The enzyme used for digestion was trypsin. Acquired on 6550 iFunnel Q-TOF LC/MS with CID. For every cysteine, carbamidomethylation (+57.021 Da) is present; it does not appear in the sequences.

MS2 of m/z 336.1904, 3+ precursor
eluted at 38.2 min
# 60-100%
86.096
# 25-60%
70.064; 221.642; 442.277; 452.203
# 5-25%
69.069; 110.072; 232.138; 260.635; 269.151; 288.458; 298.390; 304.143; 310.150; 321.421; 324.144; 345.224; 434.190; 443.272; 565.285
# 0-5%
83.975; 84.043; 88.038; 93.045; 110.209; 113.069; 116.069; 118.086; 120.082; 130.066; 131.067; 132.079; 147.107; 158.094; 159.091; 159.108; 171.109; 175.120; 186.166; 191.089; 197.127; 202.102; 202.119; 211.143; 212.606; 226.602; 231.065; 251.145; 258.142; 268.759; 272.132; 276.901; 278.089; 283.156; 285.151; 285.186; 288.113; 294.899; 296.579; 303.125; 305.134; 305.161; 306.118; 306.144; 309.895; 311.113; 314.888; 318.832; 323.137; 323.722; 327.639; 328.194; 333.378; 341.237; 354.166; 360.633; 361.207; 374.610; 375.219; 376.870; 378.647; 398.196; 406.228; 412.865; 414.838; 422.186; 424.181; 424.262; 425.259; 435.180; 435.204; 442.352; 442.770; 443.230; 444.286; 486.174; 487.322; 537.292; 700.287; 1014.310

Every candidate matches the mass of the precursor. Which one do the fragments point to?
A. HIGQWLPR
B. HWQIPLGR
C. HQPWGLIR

Which one? B, HWQIPLGR. The b and y ion matches total 1 for A, 9 for B and 1 for C.

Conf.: 99%
Peak labels: 70.064: immonium P; 84.043: immonium Q-NH3; 86.096: immonium L/I; 110.072: immonium H; 158.094: y1-NH3; 159.091: immonium W; 175.120: y1; 211.143: internal IP; 221.642: y4++; 226.602: b3++; 232.138: y2; 324.144: b2; 328.194: y3-NH3; 345.224: y3; 425.259: y4-NH3; 434.190: b3-H2O; 435.180: b3-NH3; 442.277: y4; 452.203: b3; 537.292: a4; 565.285: b4